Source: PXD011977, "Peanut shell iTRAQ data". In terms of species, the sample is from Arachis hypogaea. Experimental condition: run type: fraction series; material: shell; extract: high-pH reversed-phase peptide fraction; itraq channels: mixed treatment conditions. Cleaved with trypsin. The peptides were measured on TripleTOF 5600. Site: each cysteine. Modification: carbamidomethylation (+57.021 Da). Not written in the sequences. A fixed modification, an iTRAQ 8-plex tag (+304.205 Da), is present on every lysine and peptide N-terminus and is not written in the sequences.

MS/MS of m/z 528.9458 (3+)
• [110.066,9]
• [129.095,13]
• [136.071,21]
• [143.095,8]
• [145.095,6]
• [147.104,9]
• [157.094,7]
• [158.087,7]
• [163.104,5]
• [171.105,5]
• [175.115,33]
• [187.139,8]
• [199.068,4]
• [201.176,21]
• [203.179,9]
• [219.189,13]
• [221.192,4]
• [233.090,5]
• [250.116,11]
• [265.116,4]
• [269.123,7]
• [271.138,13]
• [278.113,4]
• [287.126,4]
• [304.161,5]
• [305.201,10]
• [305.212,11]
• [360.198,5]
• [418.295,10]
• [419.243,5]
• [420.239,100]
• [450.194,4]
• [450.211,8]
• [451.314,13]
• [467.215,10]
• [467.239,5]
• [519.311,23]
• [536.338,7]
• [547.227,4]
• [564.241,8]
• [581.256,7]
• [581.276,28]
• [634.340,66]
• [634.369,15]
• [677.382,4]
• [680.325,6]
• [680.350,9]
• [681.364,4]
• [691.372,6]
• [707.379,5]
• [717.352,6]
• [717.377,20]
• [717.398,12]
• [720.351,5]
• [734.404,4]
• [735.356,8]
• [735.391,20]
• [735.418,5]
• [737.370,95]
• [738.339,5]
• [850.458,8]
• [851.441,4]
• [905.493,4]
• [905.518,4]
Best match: DVDTLGVNYER, 99%
Elemental formula: C61[13C]7H109N18[15N]O24
Calculated monoisotopic mass: 1583.8098 Da
Mass error: +3.6 ppm
Bond coverage: 8 of 10
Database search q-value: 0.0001
Fragment annotation:
m/z 304.161: y2
m/z 305.212: cleaved tag
m/z 420.239: b1
m/z 450.194: y3-NH3
m/z 467.239: y8-H2O^2+
m/z 519.311: b2
m/z 564.241: y4-NH3
m/z 581.276: y4
m/z 634.340: b3
m/z 680.325: y5
m/z 717.377: b4-H2O
m/z 720.351: y6-NH3
m/z 735.391: b4
m/z 737.370: y6
m/z 850.458: y7
m/z 905.493: b6